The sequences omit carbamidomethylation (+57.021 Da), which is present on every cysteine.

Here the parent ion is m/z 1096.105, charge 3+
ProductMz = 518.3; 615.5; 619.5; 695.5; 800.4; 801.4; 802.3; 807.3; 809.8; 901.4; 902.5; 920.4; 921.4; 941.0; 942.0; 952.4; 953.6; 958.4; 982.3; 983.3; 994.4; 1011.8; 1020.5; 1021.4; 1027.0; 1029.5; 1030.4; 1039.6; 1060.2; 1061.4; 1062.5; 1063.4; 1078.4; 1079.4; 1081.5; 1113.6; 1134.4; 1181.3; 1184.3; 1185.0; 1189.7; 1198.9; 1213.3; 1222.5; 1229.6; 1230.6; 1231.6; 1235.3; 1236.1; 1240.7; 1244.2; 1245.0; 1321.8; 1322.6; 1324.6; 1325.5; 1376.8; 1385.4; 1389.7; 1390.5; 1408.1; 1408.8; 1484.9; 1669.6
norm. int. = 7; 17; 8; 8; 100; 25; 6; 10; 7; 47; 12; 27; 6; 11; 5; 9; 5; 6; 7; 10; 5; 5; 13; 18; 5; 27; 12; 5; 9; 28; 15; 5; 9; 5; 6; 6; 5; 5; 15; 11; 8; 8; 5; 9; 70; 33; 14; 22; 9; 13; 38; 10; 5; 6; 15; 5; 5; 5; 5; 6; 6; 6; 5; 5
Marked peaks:
- 518.3: y4
- 800.4: y7
- 901.4: y8
- 1061.4: y9
- 1229.6: y11
- 615.5: y11 2+
- 1389.7: y12
- 695.5: y12 2+
- 1039.6: y18 2+
- 1240.7: y21 2+
- 1408.1: y24 2+
- 807.3: b7
- 920.4: b8
- 1324.6: b11
- 1669.6: b14
- 1029.5: b17 2+
- 1113.6: b19 2+
- 1244.2: b21 2+
- 1484.9: b26 2+
- 1020.5: b17-H2O 2+
- 801.4: y7 M+1
- 921.4: b8 M+1
- 1230.6: y11 M+1
- 1325.5: b11 M+1
- 1390.5: y12 M+1
Candidate: KLDDGDYLCEDGCQNNCPACTPGQAQHY
How sure: almost certain
Mods: only the fixed ones
Formula: C132H196N40O51S4
Matched intensity: 62%
Cleavages seen: 13 of 27
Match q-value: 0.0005
Species: Homo sapiens
Precursor neutral mass: 3285.293 Da
Residues whose order the peaks leave open: K1-D4, G5-Y7, C9-E10, G12-Q14, P18-A19, P22-Q24, A25-Q26, H27-Y28

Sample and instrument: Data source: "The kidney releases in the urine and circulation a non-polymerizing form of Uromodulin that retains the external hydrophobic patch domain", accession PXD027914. Organism: Homo sapiens. Sample details: method: Orbitrap Fusion Lumos, chymotrypsin digest, CID. The peptides result from digestion with chymotrypsin. Spectra were acquired by CID fragmentation. Fragments were measured at unit resolution, so match them within 0.5 m/z.